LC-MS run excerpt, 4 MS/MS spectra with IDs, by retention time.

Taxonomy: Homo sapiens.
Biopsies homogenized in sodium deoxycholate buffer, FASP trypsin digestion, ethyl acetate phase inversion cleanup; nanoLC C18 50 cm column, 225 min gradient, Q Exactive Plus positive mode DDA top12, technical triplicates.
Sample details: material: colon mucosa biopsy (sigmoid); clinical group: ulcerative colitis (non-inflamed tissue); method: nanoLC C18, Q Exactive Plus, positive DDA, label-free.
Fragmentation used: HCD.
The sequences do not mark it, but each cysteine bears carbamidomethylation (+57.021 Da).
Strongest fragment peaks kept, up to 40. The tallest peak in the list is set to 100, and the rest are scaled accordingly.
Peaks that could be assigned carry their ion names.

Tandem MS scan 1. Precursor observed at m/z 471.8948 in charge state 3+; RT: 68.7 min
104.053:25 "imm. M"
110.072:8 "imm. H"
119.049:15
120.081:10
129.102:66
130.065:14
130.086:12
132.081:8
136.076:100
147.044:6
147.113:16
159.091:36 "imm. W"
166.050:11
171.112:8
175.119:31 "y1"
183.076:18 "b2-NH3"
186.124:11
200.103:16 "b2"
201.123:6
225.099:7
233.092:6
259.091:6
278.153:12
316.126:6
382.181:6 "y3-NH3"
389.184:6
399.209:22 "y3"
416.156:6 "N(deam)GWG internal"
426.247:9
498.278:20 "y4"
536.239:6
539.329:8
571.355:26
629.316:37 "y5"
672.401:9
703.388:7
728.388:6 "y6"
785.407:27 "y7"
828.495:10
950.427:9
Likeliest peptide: AQAN(deam)GWGVMVSHR
Confidence in the match: confident

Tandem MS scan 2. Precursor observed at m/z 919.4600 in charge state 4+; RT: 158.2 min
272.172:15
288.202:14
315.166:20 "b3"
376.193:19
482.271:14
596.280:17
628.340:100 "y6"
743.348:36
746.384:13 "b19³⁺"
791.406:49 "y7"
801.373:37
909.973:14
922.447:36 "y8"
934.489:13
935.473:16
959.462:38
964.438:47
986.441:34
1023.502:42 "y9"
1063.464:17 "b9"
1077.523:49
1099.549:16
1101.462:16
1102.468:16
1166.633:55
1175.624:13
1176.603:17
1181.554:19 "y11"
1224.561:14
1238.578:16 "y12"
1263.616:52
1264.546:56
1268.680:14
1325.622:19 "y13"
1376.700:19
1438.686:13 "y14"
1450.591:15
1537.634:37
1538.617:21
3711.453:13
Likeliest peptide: NSIMKCDVDIRKDLYANTVLSGGTTMYPGIADR
Confidence in the match: fairly confident

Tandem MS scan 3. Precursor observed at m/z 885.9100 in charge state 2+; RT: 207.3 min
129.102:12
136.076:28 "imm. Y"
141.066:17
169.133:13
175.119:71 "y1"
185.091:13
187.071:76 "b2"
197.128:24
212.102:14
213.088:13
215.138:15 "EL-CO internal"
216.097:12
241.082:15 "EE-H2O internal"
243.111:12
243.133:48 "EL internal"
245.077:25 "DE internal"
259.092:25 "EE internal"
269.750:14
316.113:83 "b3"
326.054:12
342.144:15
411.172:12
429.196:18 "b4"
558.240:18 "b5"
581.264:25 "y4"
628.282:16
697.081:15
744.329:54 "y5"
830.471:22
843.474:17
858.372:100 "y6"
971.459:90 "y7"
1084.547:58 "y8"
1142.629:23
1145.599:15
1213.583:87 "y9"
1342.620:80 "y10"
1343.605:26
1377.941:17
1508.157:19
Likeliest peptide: ADELEELINYYQDR
Confidence in the match: confident

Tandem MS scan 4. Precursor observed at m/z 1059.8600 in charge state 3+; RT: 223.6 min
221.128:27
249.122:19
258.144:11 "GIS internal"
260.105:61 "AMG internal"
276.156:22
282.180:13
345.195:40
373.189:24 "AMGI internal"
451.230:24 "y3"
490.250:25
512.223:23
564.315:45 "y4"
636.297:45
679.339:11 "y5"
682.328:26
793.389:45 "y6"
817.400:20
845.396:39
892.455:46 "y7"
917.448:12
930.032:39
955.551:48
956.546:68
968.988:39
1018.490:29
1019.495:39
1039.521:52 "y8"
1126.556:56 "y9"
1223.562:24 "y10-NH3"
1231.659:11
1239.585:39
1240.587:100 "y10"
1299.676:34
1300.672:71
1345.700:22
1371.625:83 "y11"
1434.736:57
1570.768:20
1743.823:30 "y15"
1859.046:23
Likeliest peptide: (carb)-LKQVHPDTGISSKAMGIMNSFVNDIFER
Confidence in the match: fairly confident